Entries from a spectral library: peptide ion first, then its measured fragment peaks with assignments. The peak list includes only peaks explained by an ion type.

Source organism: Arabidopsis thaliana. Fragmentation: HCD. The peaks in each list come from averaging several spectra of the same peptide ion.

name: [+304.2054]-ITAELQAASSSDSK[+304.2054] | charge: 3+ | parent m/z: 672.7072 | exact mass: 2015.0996
m/z	интенсивность	отнесение
101.071	19.1	Imm-Q
102.054	12.4	Imm-E
147.077	6.3	SS-CO internal
157.061	6.0	SS-H2O internal
173.091	5.3	TA internal
175.071	5.7	SS internal
200.102	6.1	QA internal
201.087	8.3	AE internal
242.150	14.6	LQ internal
302.135	7.4	TAE internal
305.209	13.3	tag ion
390.298	6.5	a1
418.293	52.3	b1
451.315	20.5	y1
501.330	14.4	b2-H2O
519.341	19.3	b2
538.346	21.6	y2
572.366	7.1	b3-H2O
590.379	30.6	b3
653.372	6.7	y3
691.425	9.4	a4
719.420	100.0	b4
740.404	6.0	y4
832.507	20.2	b5
960.561	7.5	b6
Confidence in the match: 0.99

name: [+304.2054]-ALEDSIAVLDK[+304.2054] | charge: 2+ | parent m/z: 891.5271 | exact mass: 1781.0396
m/z	интенсивность	отнесение
305.210	40.6	tag ion
376.246	100.0	b1
451.312	71.7	y1
489.326	24.1	b2
618.370	21.1	b3
733.398	55.6	b4
802.418	33.9	b5-H2O
820.430	33.1	b5
1004.554	26.5	b7
Confidence in the match: 0.99

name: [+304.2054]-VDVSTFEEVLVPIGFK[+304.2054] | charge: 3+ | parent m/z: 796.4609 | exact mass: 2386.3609
m/z	интенсивность	отнесение
102.055	29.6	Imm-E
183.148	66.8	PI-CO internal
211.145	15.6	PI internal
241.082	15.0	EE-H2O internal
259.092	23.2	EE internal
277.118	24.7	FE internal
305.206	20.0	tag ion
404.274	74.6	b1
451.313	60.4	y1
519.302	100.0	b2
618.372	54.0	b3
655.404	52.9	y3
705.401	40.3	b4
788.438	71.9	b5-H2O
806.453	51.7	b5
865.536	40.2	y5
935.507	15.9	b6-H2O
953.515	27.4	b6
1082.558	37.5	b7
1211.599	30.6	b8
Confidence in the match: 0.99

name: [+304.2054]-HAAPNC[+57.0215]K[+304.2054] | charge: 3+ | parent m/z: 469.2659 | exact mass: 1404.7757
m/z	интенсивность	отнесение
110.071	65.0	Imm-H
133.043	3.8	Imm-C(cam)
184.107	6.0	PN-CO internal
212.103	15.3	PN internal
221.637	100.0	b1(2+)
257.156	23.1	b2(2+)
292.674	5.4	b3(2+)
305.209	10.9	tag ion
372.136	1.8	PNC[+57.0215] internal
414.273	14.8	a1
442.268	39.0	b1
451.314	11.2	y1
485.310	5.1	a2
513.305	17.1	b2
556.345	2.0	a3
584.341	5.9	b3
611.344	7.1	y2
708.364	3.6	y3-NH3
725.387	6.4	y3
822.441	3.0	y4
Confidence in the match: 0.99